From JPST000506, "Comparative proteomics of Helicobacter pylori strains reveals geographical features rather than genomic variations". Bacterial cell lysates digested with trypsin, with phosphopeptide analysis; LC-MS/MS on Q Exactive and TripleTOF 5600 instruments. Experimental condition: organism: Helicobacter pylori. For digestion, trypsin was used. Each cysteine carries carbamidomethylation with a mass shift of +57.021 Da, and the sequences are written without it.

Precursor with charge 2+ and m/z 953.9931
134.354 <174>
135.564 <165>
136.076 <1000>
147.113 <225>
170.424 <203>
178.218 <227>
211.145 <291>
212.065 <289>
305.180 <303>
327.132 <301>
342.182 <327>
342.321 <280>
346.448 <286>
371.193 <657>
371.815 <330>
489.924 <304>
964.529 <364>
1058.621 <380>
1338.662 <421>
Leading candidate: GVVDVVVCDGFMGNVVLK [about even]
Measured neutral mass: 1905.972 Da
Labelled peaks:
| m/z | ion |
|---|---|
| 147.113 | y1+ |
| 371.193 | b4+ |
| 964.529 | y9+ |
| 1338.662 | y12+ |